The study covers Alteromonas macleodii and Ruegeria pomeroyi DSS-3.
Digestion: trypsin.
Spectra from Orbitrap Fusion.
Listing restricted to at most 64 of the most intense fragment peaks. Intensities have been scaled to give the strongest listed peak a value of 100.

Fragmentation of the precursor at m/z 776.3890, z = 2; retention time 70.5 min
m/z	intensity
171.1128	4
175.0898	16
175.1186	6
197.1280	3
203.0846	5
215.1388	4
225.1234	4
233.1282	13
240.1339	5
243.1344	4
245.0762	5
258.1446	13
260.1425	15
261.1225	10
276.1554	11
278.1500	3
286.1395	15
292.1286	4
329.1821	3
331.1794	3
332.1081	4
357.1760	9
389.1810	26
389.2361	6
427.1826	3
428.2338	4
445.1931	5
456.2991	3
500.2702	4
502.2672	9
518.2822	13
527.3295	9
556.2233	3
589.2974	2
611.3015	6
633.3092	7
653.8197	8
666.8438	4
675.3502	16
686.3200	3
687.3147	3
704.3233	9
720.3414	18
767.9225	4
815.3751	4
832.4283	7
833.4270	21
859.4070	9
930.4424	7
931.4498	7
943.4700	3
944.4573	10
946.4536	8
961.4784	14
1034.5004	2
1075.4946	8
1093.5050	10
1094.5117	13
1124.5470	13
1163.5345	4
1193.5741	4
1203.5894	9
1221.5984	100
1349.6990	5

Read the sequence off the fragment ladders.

The 2+ precursor ion, m/z 776.3890, has neutral mass 1550.763 Da.

y ions in order from the C-terminus, measured from water plus a proton (19.018):
y2 276.1554: +257.1376 = a gap consistent with E + K, or R + T
y3 389.2361: +113.0807 = L/I
y4 518.2822: +129.0461 = E
y5 633.3092: +115.0270 = D
y6 720.3414: +87.0322 = S
y7 833.4270: +113.0856 = L/I
y8 961.4784: +128.0514 = Q
y9 1124.5470: +163.0686 = Y
y10 1221.5984: +97.0514 = P
y11 1349.6990: +128.1006 = K
Going from the last y ion to the whole peptide (MH+): 202.07 = a gap consistent with A + M, or D + S

Stepping through the b ions from the N-terminus, beginning from a proton (1.007):
b2 203.0846: +202.0773 = a gap consistent with A + M, or D + S, or T + T
b3 331.1794: +128.0948 = K
b4 428.2338: +97.0544 = P
b? 832.4283: +404.1945 = residues left unassigned
b? 1034.5004: +202.0721 = a gap consistent with A + M, or D + S
b? 1163.5345: +129.0341 = E
Gap from the last b ion to MH+ - H2O: 370.23 = residues left unassigned

What the steps support is <gap 202.0773>KPYQLSDEL<gap 257.1376>; they leave the rest open. L stands for leucine or isoleucine, which have the same mass.

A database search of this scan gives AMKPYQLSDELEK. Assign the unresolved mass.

202.0773 Da is AM, whose residues add up to 202.078.
257.1376 Da is EK, whose residues add up to 257.138.
The whole peptide comes to 1550.765 Da, against 1550.763 measured.

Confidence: 0.99
Marked peaks: a2 at 175.09, b2 at 203.08, int. EL-CO at 215.14, int. EL-H2O at 225.12, int. PY-CO at 233.13, int. EL at 243.13, int. DE at 245.08, y2-H2O at 258.14, int. MK at 260.14, int. PY at 261.12, y2 at 276.16, int. YQ at 292.13, int. QLS at 329.18, b3 at 331.18, int. SDE at 332.11, int. PYQ at 389.18, y3 at 389.24, b4 at 428.23, int. LSDE at 445.19, y4-H2O at 500.27, int. PYQL at 502.27, y4 at 518.28, int. PYQLS at 589.30, y10++ at 611.30, y5 at 633.31, y11-NH3++ at 666.84, y11++ at 675.35, int. PYQLSD at 704.32, y6 at 720.34, b7 at 832.43, y7 at 833.43, y8-H2O at 943.47, y8-NH3 at 944.46, y8 at 961.48, b9 at 1034.50, y9 at 1124.55, b10 at 1163.53, y10-H2O at 1203.59, y10 at 1221.60, y11 at 1349.70
Looks chimeric with: ADVAVYAGC[Carbamidomethyl]DAPIAR, 2+, precursor 774.88. Ions: y1 at 175.12, b3 at 286.14, b4 at 357.18, y5 at 527.33, y8 at 859.41, y9 at 930.44, y10 at 1093.51